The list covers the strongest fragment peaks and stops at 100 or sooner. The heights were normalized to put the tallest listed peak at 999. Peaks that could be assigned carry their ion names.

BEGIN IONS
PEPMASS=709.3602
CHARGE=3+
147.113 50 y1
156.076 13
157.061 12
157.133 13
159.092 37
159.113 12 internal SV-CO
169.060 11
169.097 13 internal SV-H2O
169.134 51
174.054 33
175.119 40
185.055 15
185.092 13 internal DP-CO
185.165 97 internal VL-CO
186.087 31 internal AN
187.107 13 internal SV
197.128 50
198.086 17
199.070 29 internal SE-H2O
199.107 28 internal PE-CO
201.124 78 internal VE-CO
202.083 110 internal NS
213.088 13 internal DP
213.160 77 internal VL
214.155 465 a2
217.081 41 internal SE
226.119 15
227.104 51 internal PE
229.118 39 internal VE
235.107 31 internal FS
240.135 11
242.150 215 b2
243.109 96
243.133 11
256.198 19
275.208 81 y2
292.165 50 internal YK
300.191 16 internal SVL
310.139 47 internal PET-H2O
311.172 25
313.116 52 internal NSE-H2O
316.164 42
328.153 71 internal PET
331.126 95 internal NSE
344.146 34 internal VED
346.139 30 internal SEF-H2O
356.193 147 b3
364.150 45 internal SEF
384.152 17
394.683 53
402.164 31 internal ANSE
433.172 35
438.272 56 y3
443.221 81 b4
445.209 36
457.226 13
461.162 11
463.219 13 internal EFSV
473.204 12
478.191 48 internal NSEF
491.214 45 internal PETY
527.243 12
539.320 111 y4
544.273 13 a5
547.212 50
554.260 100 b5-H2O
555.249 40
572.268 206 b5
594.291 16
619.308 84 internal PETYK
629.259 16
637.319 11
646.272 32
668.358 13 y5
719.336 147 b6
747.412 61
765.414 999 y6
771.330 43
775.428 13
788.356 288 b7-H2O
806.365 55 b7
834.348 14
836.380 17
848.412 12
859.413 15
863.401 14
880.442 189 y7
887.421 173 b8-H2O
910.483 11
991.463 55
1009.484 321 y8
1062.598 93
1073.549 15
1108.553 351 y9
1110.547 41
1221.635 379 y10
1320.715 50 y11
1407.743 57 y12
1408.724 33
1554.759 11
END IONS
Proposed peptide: (+57.02)-IANSEFSVLVEDPETYKK
Confidence: 0.75
Other contenders: nothing close

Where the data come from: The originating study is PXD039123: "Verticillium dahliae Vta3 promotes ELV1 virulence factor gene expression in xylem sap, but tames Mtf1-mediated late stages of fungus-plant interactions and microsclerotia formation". Material from Verticillium dahliae JR2 was analysed. Conditions of this sample: strain: JR2; material: mycelium; medium: potato dextrose medium; time: 5 days growth; extract: GFP-Trap pull-down eluate. The digestion used trypsin. The peptides were measured on Q Exactive HF. Charge deconvolution was applied to those fragments whose charge was readable.